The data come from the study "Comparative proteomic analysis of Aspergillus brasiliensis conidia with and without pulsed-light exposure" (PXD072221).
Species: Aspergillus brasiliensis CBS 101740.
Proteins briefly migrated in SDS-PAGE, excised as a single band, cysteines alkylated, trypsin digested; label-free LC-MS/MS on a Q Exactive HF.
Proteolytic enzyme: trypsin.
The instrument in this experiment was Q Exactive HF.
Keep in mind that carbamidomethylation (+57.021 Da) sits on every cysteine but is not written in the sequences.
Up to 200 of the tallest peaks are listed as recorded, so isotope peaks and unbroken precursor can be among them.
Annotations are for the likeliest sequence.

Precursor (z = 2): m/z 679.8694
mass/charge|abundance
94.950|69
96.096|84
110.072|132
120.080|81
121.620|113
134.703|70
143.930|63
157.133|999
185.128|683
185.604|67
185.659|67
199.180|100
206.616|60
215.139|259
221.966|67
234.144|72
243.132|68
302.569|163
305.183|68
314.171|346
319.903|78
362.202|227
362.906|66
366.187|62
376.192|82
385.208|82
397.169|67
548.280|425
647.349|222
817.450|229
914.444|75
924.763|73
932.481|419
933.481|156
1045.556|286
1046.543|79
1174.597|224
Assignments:
ion	m/z
y2	234.144
y3	305.183
y4	362.202
y5	548.280
y6	647.349
y8	817.450
y9	932.481
y10	1045.556
y11	1174.597
b2	185.128
b3	314.171
a2	157.133
int. IE-CO	215.139
int. IE	243.132
int. DGLV	385.208
y9 iso1	933.481
Match: AIEIDGLVWGASK, firm, 99%
Modified residues: none | Monoisotopic mass: 1357.7242 Da | Intensity explained: 74% | Cleavages seen: 9 of 12 | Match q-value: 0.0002 | Protein: Elongation factor 1-beta (ASPBRDRAFT_120976, A0A1L9UQJ0) | Residues the ladder does not order: A1-I2, G6-L7, S12-K13